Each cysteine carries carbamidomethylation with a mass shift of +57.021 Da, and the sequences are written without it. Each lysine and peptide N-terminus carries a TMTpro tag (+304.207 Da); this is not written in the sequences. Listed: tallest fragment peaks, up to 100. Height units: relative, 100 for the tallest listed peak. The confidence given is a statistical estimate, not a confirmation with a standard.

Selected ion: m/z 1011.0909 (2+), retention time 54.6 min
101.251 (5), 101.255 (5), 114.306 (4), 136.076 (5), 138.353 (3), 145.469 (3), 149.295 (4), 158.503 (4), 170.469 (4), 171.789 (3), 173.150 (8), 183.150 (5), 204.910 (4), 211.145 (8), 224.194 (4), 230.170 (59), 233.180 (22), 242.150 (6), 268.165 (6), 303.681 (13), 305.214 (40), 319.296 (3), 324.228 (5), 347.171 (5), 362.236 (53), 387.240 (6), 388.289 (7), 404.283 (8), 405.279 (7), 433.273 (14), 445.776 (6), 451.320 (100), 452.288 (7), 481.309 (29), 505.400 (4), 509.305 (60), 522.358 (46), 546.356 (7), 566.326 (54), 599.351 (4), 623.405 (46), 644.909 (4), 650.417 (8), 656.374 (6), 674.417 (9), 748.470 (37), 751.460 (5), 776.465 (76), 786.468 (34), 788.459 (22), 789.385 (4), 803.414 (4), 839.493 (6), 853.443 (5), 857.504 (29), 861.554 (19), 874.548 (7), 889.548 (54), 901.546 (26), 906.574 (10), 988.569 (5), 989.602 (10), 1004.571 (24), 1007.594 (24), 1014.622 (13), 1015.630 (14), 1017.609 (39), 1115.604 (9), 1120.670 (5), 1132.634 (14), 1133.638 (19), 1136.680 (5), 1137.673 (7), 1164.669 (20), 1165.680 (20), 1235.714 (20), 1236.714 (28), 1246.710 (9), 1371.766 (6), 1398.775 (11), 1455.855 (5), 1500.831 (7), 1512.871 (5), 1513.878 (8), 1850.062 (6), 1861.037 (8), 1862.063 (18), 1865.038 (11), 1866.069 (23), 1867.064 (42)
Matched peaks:
451.320,y1 +K
522.358,y2 +A
623.405,y3 +T
786.468,y4 +Y
857.504,y5 +A
1004.571,y6 +F
1132.634,y7 +Q
1455.855,y10 +PLL
1512.871,y11 +G
362.236,b1 +G
509.305,b2 +F
566.326,b3 +G
776.465,b5 +PL
889.548,b6 +L
1017.609,b7 +Q
1164.669,b8 +F
1235.714,b9 +A
1398.775,b10 +Y
839.493,y5-18
1115.604,y7-17
481.309,a2
748.470,a5
861.554,a6
1136.680,a8
183.150,int(PL-28)
211.145,int(PL)
242.150,int(LQ)
268.165,int(GPL)
324.228,int(PLL)
347.171,int(QFA)
452.288,int(PLLQ)
599.351,int(PLLQF)
136.076,Imm-Y
305.214,whole tag
1133.638,y7 isotope
1165.680,b8 isotope
1236.714,b9 isotope
1513.878,y11 isotope
Proposed peptide: GFGPLLQFAYTAK (confident, 99%)
Chemical formula: C85[13C]14H151N17[15N]4O23
Calculated mass: 2020.1643 Da
Precursor error: +1.5 ppm
Share of listed intensity explained: 65%
Cleavages seen: 11 of 12
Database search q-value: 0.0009
Protein match: Transcription regulator protein BACH2 (BACH2, Q9BYV9)
Species: Homo sapiens
Order not shown by the fragments: P4-L5

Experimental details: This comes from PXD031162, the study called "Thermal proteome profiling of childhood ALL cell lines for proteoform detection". Biological source: Homo sapiens. Recorded for this sample: material: cells; health: childhood B cell precursor acute lymphoblastic leukemia; extract: soluble protein after heat treatment; fraction: 56. The protease here was trypsin. The peptide ions were fragmented by HCD; the mass spectrometer was Q Exactive HF.